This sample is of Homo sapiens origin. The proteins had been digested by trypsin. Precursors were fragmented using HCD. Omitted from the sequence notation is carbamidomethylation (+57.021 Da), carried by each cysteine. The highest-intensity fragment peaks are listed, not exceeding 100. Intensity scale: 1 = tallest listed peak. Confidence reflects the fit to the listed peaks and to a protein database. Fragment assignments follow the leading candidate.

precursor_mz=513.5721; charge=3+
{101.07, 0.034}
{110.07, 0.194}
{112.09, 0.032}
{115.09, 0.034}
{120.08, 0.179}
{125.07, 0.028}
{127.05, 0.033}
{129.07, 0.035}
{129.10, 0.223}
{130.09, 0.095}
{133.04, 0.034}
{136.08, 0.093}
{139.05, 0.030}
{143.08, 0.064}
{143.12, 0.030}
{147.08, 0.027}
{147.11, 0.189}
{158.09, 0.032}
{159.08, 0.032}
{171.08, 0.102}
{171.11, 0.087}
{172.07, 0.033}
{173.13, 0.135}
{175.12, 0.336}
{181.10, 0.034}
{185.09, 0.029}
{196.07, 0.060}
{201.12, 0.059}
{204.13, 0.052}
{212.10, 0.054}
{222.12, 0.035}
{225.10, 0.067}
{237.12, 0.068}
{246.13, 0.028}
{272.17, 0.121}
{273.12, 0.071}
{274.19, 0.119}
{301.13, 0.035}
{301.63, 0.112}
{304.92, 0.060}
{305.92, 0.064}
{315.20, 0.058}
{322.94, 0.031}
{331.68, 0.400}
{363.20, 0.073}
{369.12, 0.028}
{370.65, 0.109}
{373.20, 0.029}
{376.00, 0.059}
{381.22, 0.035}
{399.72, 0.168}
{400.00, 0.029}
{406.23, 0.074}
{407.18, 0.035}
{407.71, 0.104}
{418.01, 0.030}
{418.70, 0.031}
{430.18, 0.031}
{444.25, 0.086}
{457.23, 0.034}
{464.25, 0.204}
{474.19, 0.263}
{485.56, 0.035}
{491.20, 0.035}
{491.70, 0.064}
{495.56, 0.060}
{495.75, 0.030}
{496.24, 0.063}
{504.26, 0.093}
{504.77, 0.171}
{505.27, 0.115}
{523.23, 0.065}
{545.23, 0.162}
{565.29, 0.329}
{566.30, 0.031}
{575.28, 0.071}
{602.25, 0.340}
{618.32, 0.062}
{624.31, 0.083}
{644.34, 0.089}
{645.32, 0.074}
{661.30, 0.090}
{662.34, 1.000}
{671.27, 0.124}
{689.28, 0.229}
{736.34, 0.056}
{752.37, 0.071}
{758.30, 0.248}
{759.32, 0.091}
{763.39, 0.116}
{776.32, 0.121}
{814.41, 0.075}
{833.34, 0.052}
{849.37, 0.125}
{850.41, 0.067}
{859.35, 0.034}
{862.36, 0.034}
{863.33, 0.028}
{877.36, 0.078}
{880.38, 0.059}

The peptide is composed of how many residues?
Number of residues: 15.

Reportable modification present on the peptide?
Negative.

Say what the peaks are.
y6 = 662.34 | y6^2 = 331.68 | b6 = 602.25 | y1 = 175.12 | y5 = 565.29 | b4 = 474.19 | b8-H2O = 758.30 | b7 = 689.28 | y4 = 464.25 | b5 = 545.23 | a9 = 849.37 | b7-H2O = 671.27 | b8 = 776.32 | y7 = 763.39 | b6^2 = 301.63 | y6-H2O = 644.34 | b9 = 877.36 | y6-NH3 = 645.32 | y3 = 363.20 | b5^2 = 273.12 | y8 = 850.41 | int. AG = 129.07 | int. AG-CO = 101.07 | b9-H2O = 859.35 | y1-NH3 = 158.09 | immonium R-NH3 = 112.09 | b9-H2O^2 = 430.18 | y7-H2O^2 = 373.20

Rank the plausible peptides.
RDSDAGSSTPTTSTR
Match probability: 99%